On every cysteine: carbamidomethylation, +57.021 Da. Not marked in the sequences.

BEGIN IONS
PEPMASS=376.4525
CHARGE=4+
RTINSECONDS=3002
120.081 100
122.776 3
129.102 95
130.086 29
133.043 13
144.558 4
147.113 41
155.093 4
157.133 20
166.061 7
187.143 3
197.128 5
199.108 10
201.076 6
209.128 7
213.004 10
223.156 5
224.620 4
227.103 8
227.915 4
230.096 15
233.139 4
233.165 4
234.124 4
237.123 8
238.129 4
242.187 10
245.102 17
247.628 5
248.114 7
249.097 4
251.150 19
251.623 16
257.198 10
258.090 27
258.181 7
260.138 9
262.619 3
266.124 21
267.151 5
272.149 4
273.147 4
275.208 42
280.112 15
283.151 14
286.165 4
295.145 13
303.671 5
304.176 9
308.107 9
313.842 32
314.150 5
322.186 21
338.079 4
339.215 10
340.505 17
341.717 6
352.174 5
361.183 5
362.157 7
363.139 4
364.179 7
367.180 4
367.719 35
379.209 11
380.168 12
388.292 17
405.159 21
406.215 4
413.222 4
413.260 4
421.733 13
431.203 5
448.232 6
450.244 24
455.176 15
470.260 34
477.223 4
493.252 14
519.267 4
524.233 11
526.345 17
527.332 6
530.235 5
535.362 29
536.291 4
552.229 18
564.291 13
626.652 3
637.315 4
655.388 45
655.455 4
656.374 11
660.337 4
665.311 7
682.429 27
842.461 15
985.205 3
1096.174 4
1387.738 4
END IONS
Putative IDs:
1. ALHQNPCFFIKK - 0.99
Chemical formula: C70H107N19O16S; Calculated mass: 1501.7864 Da
Ions assigned: 120.081 (immonium F); 129.102 (y1-H2O); 275.208 (y2); 147.113 (y1); 470.260 (y7++); 313.842 (y7+++); 130.086 (y1-NH3); 535.362 (y4); 682.429 (y5); 450.244 (b4); 322.186 (b3); 405.159 (int PCF); 157.133 (a2); 552.229 (int PCFF); 388.292 (y3); 842.461 (y6); 455.176 (int CFF); 493.252 (int LHQN); 564.291 (b5); 421.733 (y6++); 133.043 (immonium C(cam)); 380.168 (int HQN); 379.209 (int LHQ); 257.198 (y2-H2O); 304.176 (b3-H2O); 258.181 (y2-NH3); 665.311 (int PCFFI); 341.717 (y5++); 477.223 (int HQNP); 536.291 (a5); 413.222 (y6-NH3++)

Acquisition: The sample derives from Trichoplusia ni. Sample details: strain: High Five cells; material: purified recombinant human UBR4/KCMF1/CALM1 complex with copurified insect proteins; extract: HisTrap affinity and size-exclusion purification. The sample was digested using trypsin. The instrument was Orbitrap Exploris 480, and the fragmentation method was HCD.